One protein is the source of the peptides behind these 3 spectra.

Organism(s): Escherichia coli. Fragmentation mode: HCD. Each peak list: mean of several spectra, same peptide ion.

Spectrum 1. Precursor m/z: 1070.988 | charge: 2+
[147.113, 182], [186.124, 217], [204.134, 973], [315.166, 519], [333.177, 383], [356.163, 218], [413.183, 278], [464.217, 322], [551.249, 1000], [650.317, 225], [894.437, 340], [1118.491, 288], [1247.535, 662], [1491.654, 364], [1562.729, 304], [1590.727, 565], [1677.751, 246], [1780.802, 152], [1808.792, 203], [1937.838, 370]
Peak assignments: {"147.113": "y(1)", "204.134": "y(2)", "333.177": "y(3)", "464.217": "y(4)", "551.249": "y(5)", "650.317": "y(6)", "894.437": "y(8)", "356.163": "b(3)", "413.183": "b(4)", "1118.491": "b(10)", "1247.535": "b(11)", "1491.654": "b(13)", "1590.727": "b(14)", "1677.751": "b(15)", "1808.792": "b(16)", "1937.838": "b(17)", "186.124": "y(2)-18", "315.166": "y(3)-18", "1562.729": "a(14)", "1780.802": "a(16)"}
Potential peptides:
  Q(pyro)LMGFGETRDEPFVSMEGK | very high, 99%

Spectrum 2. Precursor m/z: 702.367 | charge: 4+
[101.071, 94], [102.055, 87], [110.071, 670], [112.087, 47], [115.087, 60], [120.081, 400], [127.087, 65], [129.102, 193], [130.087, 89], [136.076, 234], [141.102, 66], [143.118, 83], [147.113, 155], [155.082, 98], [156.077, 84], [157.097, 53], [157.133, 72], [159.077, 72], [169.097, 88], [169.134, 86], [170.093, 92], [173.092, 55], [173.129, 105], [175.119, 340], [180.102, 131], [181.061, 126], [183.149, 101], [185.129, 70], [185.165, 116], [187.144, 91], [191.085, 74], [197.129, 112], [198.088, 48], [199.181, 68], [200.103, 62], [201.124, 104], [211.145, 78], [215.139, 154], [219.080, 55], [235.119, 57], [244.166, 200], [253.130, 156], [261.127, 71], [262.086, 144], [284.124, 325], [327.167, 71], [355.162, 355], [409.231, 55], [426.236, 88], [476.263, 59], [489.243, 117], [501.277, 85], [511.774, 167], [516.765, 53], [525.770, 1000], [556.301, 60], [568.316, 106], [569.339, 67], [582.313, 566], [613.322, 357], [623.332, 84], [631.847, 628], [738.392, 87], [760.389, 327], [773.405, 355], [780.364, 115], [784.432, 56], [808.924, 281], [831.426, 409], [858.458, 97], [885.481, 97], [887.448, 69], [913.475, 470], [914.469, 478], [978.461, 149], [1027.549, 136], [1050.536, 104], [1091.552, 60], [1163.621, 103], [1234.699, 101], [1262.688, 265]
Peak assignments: {"156.077": "y(1)", "253.130": "y(2)", "409.231": "y(3)", "556.301": "y(4)", "613.322": "y(5)", "760.389": "y(6)", "831.426": "y(7)", "978.461": "y(8)", "1091.552": "y(9)", "569.339": "b(5)", "784.432": "b(8)", "913.475": "b(9)", "1050.536": "b(10)", "525.770": "b(10)^2", "1163.621": "b(11)", "582.313": "b(11)^2", "1262.688": "b(12)", "631.847": "b(12)^2", "773.405": "b(15)^2", "808.924": "b(16)^2", "858.458": "b(17)^2", "235.119": "y(2)-18", "914.469": "y(8)-64", "1027.549": "y(9)-64", "170.093": "b(3)-18^2", "516.765": "b(10)-18^2", "885.481": "a(9)", "1234.699": "a(12)", "141.102": "int. PA-28", "169.097": "int. PA", "169.134": "int. VP-28", "191.085": "int. M(ox)A-28", "197.129": "int. VP", "219.080": "int. M(ox)A", "261.127": "int. IM(ox)", "284.124": "int. PAD", "355.162": "int. PADA", "102.055": "Imm-E", "110.071": "Imm-H", "112.087": "Imm-R-17", "120.081": "Imm-F"}
Potential peptides:
  RAEIVAGSEHIVPADAVIM(ox)AFGFRPH | very high, 99%

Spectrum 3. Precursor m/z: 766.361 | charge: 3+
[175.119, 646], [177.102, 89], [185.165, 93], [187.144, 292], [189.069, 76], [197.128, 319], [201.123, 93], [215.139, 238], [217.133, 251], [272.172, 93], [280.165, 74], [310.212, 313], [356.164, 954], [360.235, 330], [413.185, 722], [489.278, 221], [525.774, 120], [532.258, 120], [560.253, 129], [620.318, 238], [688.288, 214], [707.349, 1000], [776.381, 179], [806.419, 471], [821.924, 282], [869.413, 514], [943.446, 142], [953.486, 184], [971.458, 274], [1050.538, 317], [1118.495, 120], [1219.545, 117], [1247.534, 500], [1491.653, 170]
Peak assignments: {"175.119": "y(1)", "360.235": "y(3)", "489.278": "y(4)", "620.318": "y(5)", "707.349": "y(6)", "806.419": "y(7)", "953.486": "y(8)", "1050.538": "y(9)", "525.774": "y(9)^2", "776.381": "y(13)^2", "869.413": "y(15)^2", "971.458": "y(17)^2", "356.164": "b(3)", "413.185": "b(4)", "560.253": "b(5)", "1118.495": "b(10)", "1247.534": "b(11)", "1491.653": "b(13)", "197.128": "a(2)", "532.258": "a(5)", "1219.545": "a(11)", "189.069": "int. MG"}
Potential peptides:
  Q(pyro)LMGFGETRDEPFVSMEGKR | very high, 99%

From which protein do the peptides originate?
Glutamate synthase [NADPH] small chain (gltD, P09832).

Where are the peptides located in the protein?
QLMGFGETRDEPFVSMEGK (270-288), QLMGFGETRDEPFVSMEGKR (270-289), RAEIVAGSEHIVPADAVIMAFGFRPH (379-404).

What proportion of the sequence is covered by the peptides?
Of 472 residues, they cover 46 (10%).